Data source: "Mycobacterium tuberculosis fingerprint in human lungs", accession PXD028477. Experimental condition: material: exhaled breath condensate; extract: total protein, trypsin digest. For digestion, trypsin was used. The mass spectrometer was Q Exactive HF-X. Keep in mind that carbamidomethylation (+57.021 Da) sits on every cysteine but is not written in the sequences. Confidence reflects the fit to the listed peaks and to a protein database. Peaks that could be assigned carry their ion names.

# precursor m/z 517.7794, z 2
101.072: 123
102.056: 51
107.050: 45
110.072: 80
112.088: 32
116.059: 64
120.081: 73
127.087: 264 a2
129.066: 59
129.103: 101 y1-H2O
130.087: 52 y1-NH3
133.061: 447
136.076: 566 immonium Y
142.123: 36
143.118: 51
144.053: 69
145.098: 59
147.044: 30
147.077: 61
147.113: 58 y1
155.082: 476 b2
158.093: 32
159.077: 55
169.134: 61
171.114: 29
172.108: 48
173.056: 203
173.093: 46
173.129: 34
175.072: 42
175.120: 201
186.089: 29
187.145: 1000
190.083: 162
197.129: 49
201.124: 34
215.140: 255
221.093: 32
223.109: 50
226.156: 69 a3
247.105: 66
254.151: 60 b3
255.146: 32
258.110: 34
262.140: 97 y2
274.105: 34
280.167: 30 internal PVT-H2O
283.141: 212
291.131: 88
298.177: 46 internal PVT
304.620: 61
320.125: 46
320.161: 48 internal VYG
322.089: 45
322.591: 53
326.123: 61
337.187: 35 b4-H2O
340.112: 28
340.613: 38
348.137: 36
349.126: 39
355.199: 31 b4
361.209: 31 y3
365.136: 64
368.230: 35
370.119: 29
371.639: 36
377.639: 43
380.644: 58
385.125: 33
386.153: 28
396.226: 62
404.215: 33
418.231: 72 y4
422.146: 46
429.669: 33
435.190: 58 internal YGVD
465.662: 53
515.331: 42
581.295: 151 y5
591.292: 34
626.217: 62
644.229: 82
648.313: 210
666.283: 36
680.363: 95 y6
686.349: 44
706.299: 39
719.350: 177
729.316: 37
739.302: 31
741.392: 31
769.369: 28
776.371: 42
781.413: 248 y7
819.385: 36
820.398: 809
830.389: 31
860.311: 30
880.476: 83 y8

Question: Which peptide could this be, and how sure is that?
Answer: GPVTVYGVDK
Probability: 0.99
Apparently also in the isolation window: TITAGTWER/2 at m/z 517.77, with 175.120: y1, 215.140: b2, 591.292: y4, 648.313: y5, 719.350: y6, 820.398: y7